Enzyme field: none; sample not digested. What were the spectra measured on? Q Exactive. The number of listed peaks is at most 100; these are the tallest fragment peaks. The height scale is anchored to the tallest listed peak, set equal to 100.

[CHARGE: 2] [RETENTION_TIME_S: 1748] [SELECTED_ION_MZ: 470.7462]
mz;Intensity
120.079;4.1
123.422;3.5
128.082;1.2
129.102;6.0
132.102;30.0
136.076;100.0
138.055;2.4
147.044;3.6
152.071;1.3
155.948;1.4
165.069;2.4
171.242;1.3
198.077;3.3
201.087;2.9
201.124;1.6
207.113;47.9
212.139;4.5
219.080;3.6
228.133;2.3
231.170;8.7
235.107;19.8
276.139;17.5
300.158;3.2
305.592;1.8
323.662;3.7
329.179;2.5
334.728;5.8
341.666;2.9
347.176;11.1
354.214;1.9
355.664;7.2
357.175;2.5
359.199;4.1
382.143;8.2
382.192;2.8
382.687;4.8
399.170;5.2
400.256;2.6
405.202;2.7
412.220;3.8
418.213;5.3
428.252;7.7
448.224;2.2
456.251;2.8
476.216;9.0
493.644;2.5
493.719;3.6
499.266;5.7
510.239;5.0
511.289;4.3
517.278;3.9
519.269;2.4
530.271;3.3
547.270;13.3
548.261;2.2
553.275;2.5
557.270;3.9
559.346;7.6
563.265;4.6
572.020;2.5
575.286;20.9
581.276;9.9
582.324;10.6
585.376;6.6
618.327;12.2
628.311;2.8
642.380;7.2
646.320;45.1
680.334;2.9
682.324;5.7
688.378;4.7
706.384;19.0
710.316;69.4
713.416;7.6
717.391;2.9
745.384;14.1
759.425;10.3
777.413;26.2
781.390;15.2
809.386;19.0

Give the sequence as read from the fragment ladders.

The 2+ precursor ion, m/z 470.7462, has neutral mass 939.478 Da.

From the C-terminus, the y series, with water plus one proton (19.018) as its origin:
y1 132.102: +113.084 = L/I
y2 231.170: +99.068 = V
y? 559.346: +328.176 = a gap of unknown composition
y? 706.384: +147.038 = M(+15.99)
y? 777.413: +71.029 = A
From the last y ion to the intact peptide (MH+): 163.07 = Y

b ladder, starting at 1.007 for a proton, read from the N-terminus:
b2 235.107: +234.100 = perhaps A + Y, or F + S, or H + P (order unknown)
b3 382.143: +147.036 = M(+15.99)
b4 510.239: +128.096 = K
b5 581.276: +71.037 = A
b6 710.316: +129.040 = E
b7 809.386: +99.070 = V
MH+ less water exceeds the last b ion by 113.09, corresponding to L/I

The spectrum is assigned to YAM(ox)KAEVL, calculated mass 939.474 Da. The masses do not tell L from I, so that choice is not read from the ladders.

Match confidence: 0.99
Annotated peaks: 132.102 is y1, 136.076 is imm(Y), 201.087 is internal AE, 207.113 is a2, 219.080 is internal AM(ox), 231.170 is y2, 235.107 is b2, 276.139 is internal M(ox)K, 300.158 is internal AEV, 347.176 is internal AM(ox)K, 355.664 is b6 2+, 382.143 is b3, 405.202 is b7 2+, 418.213 is internal AM(ox)KA, 428.252 is internal KAEV, 476.216 is internal M(ox)KAE, 510.239 is b4, 517.278 is b5-CH4SO, 559.346 is y5, 563.265 is b5-H2O, 581.276 is b5, 642.380 is y6-CH4SO, 646.320 is b6-CH4SO, 682.324 is a6, 688.378 is y6-H2O, 706.384 is y6, 710.316 is b6, 713.416 is y7-CH4SO, 745.384 is b7-CH4SO, 777.413 is y7, 781.390 is a7, 809.386 is b7